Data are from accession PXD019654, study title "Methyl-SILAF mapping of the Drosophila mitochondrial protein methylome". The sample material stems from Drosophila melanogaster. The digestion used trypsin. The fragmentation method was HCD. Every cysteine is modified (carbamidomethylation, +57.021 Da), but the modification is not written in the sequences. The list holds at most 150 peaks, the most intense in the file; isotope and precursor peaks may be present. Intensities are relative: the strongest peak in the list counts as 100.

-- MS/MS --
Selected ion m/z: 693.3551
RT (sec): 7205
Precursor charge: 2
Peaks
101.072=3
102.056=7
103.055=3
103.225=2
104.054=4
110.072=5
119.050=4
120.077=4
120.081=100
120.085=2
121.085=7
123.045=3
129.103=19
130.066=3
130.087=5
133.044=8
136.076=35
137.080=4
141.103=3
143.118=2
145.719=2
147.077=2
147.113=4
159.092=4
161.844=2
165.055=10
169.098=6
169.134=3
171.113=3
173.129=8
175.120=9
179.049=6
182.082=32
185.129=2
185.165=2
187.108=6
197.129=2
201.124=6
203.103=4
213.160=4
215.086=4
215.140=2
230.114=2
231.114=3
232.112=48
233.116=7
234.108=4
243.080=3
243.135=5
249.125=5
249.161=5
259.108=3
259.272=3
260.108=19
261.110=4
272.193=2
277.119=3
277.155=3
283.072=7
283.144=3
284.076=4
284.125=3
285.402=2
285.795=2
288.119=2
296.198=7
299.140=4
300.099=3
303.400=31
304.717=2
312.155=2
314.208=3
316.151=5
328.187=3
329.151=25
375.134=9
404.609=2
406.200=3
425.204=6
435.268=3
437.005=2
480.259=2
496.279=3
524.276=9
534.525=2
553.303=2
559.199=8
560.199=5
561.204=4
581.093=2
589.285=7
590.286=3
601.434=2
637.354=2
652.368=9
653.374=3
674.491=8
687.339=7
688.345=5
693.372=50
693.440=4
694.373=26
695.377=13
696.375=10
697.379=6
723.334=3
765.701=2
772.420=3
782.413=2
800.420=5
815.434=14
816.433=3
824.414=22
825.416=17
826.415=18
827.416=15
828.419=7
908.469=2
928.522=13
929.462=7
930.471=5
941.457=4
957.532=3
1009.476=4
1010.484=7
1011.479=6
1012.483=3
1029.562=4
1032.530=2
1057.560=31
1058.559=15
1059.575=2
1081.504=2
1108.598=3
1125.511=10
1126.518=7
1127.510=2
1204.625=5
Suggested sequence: KPPTEVYLEFY
Confidence: secure
Mods: none; Chemical formula: C68H96N12O19; Calculated mass: 1384.6915 Da; Cleavages seen: 6 of 10; Source protein: Acyl-CoA binding protein 5 (Acbp5, Q9VSP9); Species: Drosophila melanogaster; Stretches of unproven order: K1-E5
Assigned peaks: 182.082 y1 +Y, 329.151 y2 +F, 553.303 b5, 277.155 b5++, 652.368 b6 +V, 815.434 b7 +Y, 928.522 b8 +L, 1057.560 b9 +E, 1204.625 b10 +F, 1029.562 a9, 406.200 int(YLE), 425.204 int(PPTE), 524.276 int(PPTEV), 590.286 int(PTEVY), 687.339 int(PPTEVY), 102.056 immonium E, 120.081 immonium F, 136.076 immonium Y, 121.085 immonium F iso1, 137.080 immonium Y iso1, 653.374 b6 iso1, 688.345 int(PPTEVY) iso1, 816.433 b7 iso1, 1058.559 b9 iso1